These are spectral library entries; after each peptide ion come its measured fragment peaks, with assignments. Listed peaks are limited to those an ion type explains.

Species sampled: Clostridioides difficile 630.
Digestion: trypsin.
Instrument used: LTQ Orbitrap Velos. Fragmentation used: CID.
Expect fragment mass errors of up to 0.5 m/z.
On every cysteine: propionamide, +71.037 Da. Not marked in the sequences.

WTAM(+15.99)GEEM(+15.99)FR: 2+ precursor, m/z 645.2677
mz=260.16 I=4 ion=a2
mz=288.20 I=9 ion=b2
mz=322.19 I=7 ion=y2
mz=341.17 I=10 ion=b3-H2O
mz=466.23 I=7 ion=y7^2+
mz=469.36 I=12 ion=y3
mz=470.29 I=4 ion=y3 13C
mz=489.23 I=7 ion=b4-NH3
mz=501.71 I=20 ion=y8^2+
mz=506.30 I=10 ion=b4
mz=552.30 I=7 ion=y9^2+
mz=598.32 I=23 ion=y4
mz=599.37 I=6 ion=y4 13C
mz=636.47 I=100 ion=p-H2O^2+
mz=692.26 I=4 ion=b6
mz=727.36 I=9 ion=y5
mz=784.39 I=45 ion=y6
mz=785.38 I=12 ion=y6 13C
mz=931.44 I=27 ion=y7
mz=932.40 I=9 ion=y7 13C
mz=1002.47 I=60 ion=y8
mz=1003.44 I=19 ion=y8 13C
mz=1103.53 I=8 ion=y9
mz=1104.52 I=4 ion=y9 13C
P(correct): 99%